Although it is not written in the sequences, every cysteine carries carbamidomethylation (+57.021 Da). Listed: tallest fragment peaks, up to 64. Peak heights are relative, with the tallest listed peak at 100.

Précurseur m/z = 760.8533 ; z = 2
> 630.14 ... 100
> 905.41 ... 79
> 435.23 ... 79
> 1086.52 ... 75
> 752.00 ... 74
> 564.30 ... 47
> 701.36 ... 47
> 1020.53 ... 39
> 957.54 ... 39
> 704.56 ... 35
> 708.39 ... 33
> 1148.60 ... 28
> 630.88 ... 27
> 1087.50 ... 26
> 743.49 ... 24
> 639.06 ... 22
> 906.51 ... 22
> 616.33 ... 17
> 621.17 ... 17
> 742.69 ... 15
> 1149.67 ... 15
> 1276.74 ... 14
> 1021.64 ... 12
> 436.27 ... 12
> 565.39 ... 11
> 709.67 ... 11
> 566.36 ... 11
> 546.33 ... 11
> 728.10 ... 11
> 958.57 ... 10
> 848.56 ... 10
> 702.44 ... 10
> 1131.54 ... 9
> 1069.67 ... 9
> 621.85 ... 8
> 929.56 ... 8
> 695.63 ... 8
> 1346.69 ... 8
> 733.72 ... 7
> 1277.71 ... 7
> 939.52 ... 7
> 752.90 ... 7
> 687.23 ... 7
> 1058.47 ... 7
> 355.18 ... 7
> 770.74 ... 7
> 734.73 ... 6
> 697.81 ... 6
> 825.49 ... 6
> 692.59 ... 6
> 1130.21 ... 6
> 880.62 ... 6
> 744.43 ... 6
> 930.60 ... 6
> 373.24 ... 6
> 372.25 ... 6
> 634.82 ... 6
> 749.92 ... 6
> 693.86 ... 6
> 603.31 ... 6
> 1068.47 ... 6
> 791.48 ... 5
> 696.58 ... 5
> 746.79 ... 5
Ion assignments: 435.23 (y3), 564.30 (y4), 701.36 (y5), 848.56 (y6), 905.41 (y7), 1020.53 (y8), 1148.60 (y9), 1276.74 (y10), 639.06 (y10++), 704.56 (y11++), 373.24 (b3), 616.33 (b5), 957.54 (b8), 1086.52 (b9), 1346.69 (b11), 546.33 (y4-H2O), 1131.54 (y9-NH3), 355.18 (b3-H2O), 939.52 (b8-H2O), 1068.47 (b9-H2O), 929.56 (a8), 1058.47 (a9), 752.00 (precursor-H2O++), 436.27 (y3 iso1), 565.39 (y4 iso1), 702.44 (y5 iso1), 906.51 (y7 iso1), 958.57 (b8 iso1), 1021.64 (y8 iso1), 1087.50 (b9 iso1), 1149.67 (y9 iso1), 1277.71 (y10 iso1)
Match: LMQQDGFHEPYR (prob. 99%)
PTMs: none
Chemical formula: C67H97N19O20S
Precursor error: +2.8 ppm
Explained intensity: 67%
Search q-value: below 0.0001
Order not fixed by the main ion series: P10-Y11

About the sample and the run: In terms of species, the sample is from Staphylococcus aureus subsp. aureus str. Newman. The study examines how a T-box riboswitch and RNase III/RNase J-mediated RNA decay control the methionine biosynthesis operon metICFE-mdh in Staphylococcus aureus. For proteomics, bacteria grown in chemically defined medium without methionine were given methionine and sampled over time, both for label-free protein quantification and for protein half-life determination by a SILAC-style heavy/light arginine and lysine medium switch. Digest: trypsin. Frag. method: CID. Fragment masses are of low resolution, good to about 0.5 m/z.